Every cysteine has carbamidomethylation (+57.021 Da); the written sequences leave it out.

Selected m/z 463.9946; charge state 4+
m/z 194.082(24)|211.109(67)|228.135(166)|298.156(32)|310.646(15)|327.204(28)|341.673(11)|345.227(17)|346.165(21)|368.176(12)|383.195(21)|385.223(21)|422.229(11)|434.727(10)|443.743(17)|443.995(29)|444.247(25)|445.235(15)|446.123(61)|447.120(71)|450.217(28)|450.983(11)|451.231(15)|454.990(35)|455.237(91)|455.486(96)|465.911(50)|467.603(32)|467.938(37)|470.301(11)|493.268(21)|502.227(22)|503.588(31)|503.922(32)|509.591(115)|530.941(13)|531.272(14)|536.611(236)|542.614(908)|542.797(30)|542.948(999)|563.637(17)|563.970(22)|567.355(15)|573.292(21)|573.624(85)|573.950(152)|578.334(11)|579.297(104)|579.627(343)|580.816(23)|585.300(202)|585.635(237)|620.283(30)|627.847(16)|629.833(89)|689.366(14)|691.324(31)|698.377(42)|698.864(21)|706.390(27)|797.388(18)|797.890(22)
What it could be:
1. VQVMHSSVAAHQNFGLK | 0.99
PTMs: none | Calculated mass: 1851.9414 Da | Error: +4.3 ppm | Backbone bonds with an ion: 12 of 16 | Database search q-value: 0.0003
Peak annotations: y5 (578.334) | y6 (706.390) | y7^2+ (422.229) | y9^2+ (493.268) | y10^2+ (542.797) | y12^2+ (629.833) | y13^3+ (465.911) | y14^3+ (509.591) | y15^3+ (542.614) | y16^3+ (585.300) | b2 (228.135) | b3 (327.204) | b5^2+ (298.156) | b6^2+ (341.673) | b8^2+ (434.727) | b11^3+ (383.195) | b15^2+ (797.388) | y6-NH3 (689.366) | b2-NH3 (211.109) | internal VMH (368.176) | y15^3+ isotope (542.948) | y16^3+ isotope (585.635) | b15^2+ isotope (797.890)

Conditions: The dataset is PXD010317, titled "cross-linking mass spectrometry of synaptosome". Sample species: Mus musculus. Sample details: run type: fraction series; strain: C57BL/6; material: cerebellum; extract: synaptosome fraction; treatment: DSSO cross-linking; fraction: SCX fraction 19. Digested with trypsin. MS2 spectra: CID, acquired on LTQ Orbitrap Elite.